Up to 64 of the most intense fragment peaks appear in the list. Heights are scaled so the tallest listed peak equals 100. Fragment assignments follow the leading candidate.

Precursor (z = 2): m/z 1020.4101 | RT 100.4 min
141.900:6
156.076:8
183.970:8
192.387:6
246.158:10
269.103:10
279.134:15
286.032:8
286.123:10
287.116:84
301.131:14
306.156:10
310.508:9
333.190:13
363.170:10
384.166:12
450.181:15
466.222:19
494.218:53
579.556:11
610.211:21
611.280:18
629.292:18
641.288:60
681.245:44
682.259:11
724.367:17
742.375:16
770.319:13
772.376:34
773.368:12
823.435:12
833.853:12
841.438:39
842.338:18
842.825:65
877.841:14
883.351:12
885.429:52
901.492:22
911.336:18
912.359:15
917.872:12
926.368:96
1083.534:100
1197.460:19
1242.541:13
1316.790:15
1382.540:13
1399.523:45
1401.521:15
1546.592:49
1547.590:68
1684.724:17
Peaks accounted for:
  286.123 b3
  287.116 y2
  301.131 internal YH
  306.156 internal PAH
  450.181 y3
  466.222 a5
  494.218 b5
  610.211 y4
  641.288 b6
  681.245 y5
  842.338 y14++
  877.841 y15++
  911.336 y7
  912.359 b9-H2O
  917.872 y16-NH3++
  926.368 y16++
  1197.460 y10
  1399.523 y12
  1546.592 y13
  1547.590 y13 isotope
Match: GMPAHFSDSAQTEAC[Carbamidomethyl]YHM
Confidence in the match: almost certain, 99%
Mods: carbamidomethylation on C15 | Formula: C85H122N24O29S3 | Precursor mass error: +4.2 ppm | Backbone bonds with an ion: 11 of 17 | From protein: Fermitin family homolog 3 (FERMT3, Q86UX7) | Taxon: Homo sapiens | Measured neutral mass: 2038.806 Da | Residues the ladder does not order: G1-M2, S7-D8, S9-Q11, T12-E13, H17-M18

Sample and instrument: Organism of origin: Homo sapiens. Conditions of this sample: material: peripheral blood mononuclear cell nuclear extract; treatment: none (nuclear proteome); extract: nuclear extract, FASP digest; method: label-free, SAX fractionation; fraction: SAX pH 6. Fragmentation used: HCD.